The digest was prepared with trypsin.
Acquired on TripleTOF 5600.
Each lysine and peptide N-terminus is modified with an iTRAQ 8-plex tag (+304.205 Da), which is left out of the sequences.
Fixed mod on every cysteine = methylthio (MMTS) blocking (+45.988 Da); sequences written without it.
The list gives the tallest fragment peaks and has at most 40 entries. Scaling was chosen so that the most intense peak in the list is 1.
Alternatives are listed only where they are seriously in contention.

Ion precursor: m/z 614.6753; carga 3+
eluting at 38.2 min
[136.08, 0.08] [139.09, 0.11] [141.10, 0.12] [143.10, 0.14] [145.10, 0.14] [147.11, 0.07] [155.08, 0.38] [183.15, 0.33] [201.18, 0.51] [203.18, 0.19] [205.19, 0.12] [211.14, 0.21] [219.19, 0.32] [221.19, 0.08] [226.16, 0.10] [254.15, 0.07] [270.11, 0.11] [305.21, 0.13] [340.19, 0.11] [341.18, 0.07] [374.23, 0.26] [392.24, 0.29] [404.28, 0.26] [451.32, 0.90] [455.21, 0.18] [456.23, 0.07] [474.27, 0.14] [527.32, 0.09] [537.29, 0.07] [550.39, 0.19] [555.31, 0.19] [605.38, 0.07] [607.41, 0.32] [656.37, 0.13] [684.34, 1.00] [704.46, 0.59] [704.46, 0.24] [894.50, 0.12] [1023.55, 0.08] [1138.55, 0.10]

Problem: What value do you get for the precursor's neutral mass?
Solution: It comes to 1841.004 Da, via (m/z − 1.00728) × 3.

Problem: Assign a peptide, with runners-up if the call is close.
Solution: SYEPLEDPGVK
Match confidence: 99%
Also possible: none found

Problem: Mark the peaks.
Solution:
| m/z | ion |
|---|---|
| 451.32 | y1 +K |
| 550.39 | y2 +V |
| 607.41 | y3 +G |
| 704.46 | y4 +P |
| 392.24 | b1 +S |
| 555.31 | b2 +Y |
| 684.34 | b3 +E |
| 1138.55 | b7 |
| 537.29 | b2-H2O |
| 527.32 | a2 |
| 155.08 | int. PG |
| 183.15 | int. PL-CO |
| 211.14 | int. PL |
| 254.15 | int. PGV |
| 340.19 | int. EPL |
| 455.21 | int. PLED |
| 136.08 | Imm-Y |
| 305.21 | cleaved tag |

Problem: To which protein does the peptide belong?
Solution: Transaldolase (TALDO1, P37837), residues 205 to 215.

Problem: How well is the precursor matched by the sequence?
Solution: The mass error is +0.5 ppm, as the calculated m/z is 614.6750.